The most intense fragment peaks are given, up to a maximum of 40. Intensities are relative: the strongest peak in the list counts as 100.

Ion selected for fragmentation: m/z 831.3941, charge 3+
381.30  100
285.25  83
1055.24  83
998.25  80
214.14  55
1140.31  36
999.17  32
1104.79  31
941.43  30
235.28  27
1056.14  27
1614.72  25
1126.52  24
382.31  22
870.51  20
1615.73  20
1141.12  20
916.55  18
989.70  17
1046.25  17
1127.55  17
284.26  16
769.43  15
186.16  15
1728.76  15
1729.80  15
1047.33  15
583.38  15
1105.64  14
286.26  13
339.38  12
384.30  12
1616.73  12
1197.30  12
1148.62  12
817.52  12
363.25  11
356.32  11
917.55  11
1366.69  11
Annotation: -
Suggested sequence: no peptide assigned

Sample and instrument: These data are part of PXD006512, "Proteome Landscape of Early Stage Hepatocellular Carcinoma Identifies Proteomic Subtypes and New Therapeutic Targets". Organism: Homo sapiens. Digested with trypsin. Acquisition details: instrument Orbitrap Fusion, fragmentation HCD. Fragment m/z values are accurate only to about 0.5.